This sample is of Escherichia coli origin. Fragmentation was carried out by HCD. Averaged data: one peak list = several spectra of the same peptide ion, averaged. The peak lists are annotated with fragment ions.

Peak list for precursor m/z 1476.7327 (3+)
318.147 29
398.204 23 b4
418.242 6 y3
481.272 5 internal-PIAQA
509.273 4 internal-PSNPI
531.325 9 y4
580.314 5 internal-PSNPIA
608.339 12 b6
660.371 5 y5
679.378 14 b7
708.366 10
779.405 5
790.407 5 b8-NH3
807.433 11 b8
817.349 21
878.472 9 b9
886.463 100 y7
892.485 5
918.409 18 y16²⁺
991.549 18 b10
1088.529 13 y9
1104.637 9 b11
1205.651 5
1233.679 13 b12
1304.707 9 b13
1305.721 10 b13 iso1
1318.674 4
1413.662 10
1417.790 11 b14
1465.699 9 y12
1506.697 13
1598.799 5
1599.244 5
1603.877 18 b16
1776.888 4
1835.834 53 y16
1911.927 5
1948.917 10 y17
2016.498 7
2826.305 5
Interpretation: VPSNPIAQALLEALGEPM(ox)LSTSLMLPGSEFTESDPEEIKDR
Match confidence: 50%
Other possibilities: VPSNPIAQALLEALGEPMLSTSLM(ox)LPGSEFTESDPEEIKDR (prob. 40%)
Source protein: Uncharacterized protein YciO (yciO, P0AFR4)